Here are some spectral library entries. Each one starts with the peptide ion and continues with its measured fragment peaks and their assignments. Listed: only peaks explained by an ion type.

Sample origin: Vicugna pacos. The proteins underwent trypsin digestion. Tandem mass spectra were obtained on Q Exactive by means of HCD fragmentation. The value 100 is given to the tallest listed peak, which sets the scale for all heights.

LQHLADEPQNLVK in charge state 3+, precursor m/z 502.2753
'110.071': 100 = immonium H
'129.102': 32 = y1-H2O
'130.086': 46 = y1-NH3
'147.112': 48 = y1
'200.139': 18 = int(NL-CO)
'223.155': 24 = int(HL-CO)
'226.118': 43 = int(PQ)
'228.134': 18 = int(NL)
'243.108': 16 = int(QN)
'246.180': 23 = y2
'251.149': 39 = int(HL)
'266.124': 11 = int(QH)
'340.160': 48 = int(PQN)
'349.712': 16 = y6²⁺
'356.192': 11 = int(QNL)
'361.197': 19 = b3-H2O
'362.179': 18 = b3-NH3
'379.208': 76 = b3
'437.211': 29 = int(HLAD)
'453.244': 31 = int(PQNL)
'473.307': 17 = y4
'492.292': 13 = b4
'563.328': 9 = b5
'584.339': 14 = y5-NH3
'678.356': 14 = b6
'698.417': 27 = y6
Confidence in the match: 98%